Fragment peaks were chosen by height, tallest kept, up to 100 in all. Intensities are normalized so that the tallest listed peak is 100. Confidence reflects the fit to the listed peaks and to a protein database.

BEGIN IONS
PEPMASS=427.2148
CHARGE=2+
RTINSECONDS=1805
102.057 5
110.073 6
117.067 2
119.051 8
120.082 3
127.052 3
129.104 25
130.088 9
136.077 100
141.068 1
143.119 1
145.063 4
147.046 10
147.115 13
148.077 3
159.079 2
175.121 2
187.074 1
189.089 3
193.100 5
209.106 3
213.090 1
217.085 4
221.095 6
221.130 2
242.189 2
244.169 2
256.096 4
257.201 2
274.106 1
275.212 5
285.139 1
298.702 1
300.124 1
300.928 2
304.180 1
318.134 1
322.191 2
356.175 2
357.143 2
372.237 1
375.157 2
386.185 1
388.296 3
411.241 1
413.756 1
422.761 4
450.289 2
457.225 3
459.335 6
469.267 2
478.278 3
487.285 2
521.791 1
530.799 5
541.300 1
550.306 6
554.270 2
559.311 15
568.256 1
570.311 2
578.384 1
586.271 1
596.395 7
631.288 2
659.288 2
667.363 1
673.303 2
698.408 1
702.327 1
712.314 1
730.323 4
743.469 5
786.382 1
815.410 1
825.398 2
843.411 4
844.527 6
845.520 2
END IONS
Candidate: GEIYM(+15.99)PK
Match confidence: fairly confident, 85%
Alternative assignments: n/a
Modifications: oxidation on M5
Elemental formula: C38H60N8O12S
Precursor error: +11.6 ppm
Explained intensity: 43%
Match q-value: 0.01
Measured neutral mass: 852.415 Da
Residues the ladder does not order: G1-E2, Y4-M5
Assignments:
129.104	y1-H2O
130.088	y1-NH3
136.077	imm(Y)
147.115	y1
159.079	a2
187.074	b2
244.169	y2
554.270	y4

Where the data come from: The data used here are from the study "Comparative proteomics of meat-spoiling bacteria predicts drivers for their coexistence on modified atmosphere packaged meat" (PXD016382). Sample conditions: material: bacterial cells; medium: meat simulation medium; time: exponential growth phase. enzyme=trypsin. The fragmentation method was HCD, and the measurements were made on Q Exactive HF-X.